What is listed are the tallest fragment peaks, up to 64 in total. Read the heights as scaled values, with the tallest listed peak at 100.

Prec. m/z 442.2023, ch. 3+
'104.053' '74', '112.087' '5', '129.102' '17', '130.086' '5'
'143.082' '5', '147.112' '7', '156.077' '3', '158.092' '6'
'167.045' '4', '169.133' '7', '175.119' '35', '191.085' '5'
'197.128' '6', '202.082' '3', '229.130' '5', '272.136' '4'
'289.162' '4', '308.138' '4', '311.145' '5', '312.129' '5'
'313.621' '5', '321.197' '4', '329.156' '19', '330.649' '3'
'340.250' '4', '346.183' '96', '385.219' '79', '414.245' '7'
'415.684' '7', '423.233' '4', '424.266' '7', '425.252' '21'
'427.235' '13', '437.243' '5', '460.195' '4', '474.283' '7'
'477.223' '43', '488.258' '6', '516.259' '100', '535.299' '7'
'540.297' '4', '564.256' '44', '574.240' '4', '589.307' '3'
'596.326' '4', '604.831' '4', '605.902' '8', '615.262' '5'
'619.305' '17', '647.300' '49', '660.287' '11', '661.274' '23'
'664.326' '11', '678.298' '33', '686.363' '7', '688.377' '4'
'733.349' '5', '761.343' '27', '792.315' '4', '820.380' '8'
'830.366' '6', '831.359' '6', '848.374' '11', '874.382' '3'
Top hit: RLDMMNSMGNR (0.99)
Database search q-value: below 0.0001; Protein: PDZ/DHR/GLGF domain protein (Amuc_0175, B2ULX5); Position in protein: 267-277; Taxon: Akkermansia muciniphila; Neutral mass: 1323.585 Da; Residues the ladder does not order: R1-D3
Fragment matches:
104.05: imm M
112.09: imm R-NH3
158.09: y1-NH3
175.12: y1
202.08: internal NS
272.14: y2-NH3
289.16: y2
329.16: y3-NH3
330.65: y6-H2O^2+
346.18: y3
385.22: b3
415.68: b7-H2O^2+
460.20: y4-NH3
477.22: y4
516.26: b4
564.26: y5
619.31: a5
647.30: b5
660.29: y6-H2O
661.27: y6-NH3
678.30: y6
733.35: a6
761.34: b6
792.32: y7-NH3
820.38: a7
830.37: b7-H2O
848.37: b7

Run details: Sample from Akkermansia muciniphila ATCC BAA-835. The proteins underwent trypsin digestion. MS/MS on Orbitrap Exploris 480, fragmentation by HCD.